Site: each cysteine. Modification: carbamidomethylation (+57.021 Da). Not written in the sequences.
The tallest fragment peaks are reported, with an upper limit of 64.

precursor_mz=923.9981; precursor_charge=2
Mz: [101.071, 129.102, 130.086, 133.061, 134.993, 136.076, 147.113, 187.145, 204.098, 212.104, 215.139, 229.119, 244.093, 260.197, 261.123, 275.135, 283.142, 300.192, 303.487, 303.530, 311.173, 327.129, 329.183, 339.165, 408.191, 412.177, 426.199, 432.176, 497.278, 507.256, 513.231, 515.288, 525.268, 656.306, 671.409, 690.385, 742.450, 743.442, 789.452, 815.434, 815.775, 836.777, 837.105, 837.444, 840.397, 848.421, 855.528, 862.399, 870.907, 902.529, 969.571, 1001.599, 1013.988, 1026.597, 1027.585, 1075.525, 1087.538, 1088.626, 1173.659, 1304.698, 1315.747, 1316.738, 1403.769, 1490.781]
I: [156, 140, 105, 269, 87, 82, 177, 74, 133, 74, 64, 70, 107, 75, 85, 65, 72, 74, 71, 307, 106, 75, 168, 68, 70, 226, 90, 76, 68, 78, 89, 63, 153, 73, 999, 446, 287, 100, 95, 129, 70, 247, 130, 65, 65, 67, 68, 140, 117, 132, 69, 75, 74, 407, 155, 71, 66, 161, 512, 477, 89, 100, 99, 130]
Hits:
- EGGLSVMFGNLAPGGSIIK	90%
PTMs: none
Formula: C82H135N21O25S
Theoretical neutral mass: 1845.9659 Da
Mass error: +8.5 ppm
Cleavages seen: 11 of 18
Protein match: Dihydroxy-acid dehydratase (ilvD, A0ABT6TIQ8)
Position in protein: 372-390
Order not shown by the fragments: E1-G3, L4-S5, P13-I17
Fragment matches: y1-H2O (129.10) | y1-NH3 (130.09) | y1 (147.11) | int. PGG (212.10) | b3 (244.09) | y2 (260.20) | int. APGG (283.14) | int. LSV (300.19) | b4-H2O (339.17) | b5-H2O (426.20) | b6-H2O (525.27) | b7-H2O (656.31) | y7 (671.41) | y8 (742.45) | y9 (855.53) | y10 (969.57) | y11 (1026.60) | y12 (1173.66) | y13 (1304.70) | y14 (1403.77)

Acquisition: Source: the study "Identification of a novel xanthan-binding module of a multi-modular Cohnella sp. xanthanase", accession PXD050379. Sample: Cohnella sp. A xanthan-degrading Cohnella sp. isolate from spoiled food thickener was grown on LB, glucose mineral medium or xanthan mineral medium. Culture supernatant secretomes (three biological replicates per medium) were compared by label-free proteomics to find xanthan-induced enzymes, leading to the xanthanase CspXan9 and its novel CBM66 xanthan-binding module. Recorded for this sample: strain: 56 VKM B-36720; genome: JAZDQE000000000; material: culture supernatant (secretome); extract: in-gel tryptic digest. Enzyme used for proteolysis: trypsin. Setup: Q Exactive HF, HCD.